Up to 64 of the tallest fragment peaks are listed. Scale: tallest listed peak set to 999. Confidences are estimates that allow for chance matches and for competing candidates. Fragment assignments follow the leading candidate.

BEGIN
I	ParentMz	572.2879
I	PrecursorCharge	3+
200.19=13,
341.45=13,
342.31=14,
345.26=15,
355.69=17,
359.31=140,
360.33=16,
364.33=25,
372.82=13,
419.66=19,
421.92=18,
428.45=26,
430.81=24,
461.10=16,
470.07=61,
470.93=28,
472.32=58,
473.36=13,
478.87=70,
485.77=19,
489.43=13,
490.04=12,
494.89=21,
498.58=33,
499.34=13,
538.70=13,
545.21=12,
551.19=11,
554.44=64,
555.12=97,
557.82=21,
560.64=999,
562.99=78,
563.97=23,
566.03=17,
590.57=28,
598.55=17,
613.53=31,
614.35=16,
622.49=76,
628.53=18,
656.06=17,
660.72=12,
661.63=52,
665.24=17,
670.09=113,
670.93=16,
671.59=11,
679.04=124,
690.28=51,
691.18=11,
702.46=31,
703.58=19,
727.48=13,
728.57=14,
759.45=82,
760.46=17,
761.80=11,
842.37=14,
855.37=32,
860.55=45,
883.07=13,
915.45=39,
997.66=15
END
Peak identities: y3 +PSR 359.31; y4 +L 472.32; y6 +ET 702.46; y7 +G 759.45; y8 +T 860.55; y8^2 430.81; y9^2 +Q 494.89; b6^2 364.33; b7 +Q 855.37; b7^2 428.45; b8^2 +T 478.87; b11^2 +GET 622.49; b12^2 +L 679.04; b10-H2O^2 562.99; b11-H2O^2 613.53; b12-H2O^2 670.09; y3 13C 360.33; y4 13C 473.36; y7 13C 760.46
Leading candidate: QHSFNIQTGETLPSR
Probability: 99%
Runners-up: none close
Chemical formula: C73H115N23O25
Monoisotopic mass: 1713.8434 Da
Error: -0.9 ppm
Matched intensity: 34%

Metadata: Organisms in this study: Bathymodiolus thermophilus and Bathymodiolus azoricus. Digest: trypsin. The fragment scans are low resolution (about ±0.5 m/z).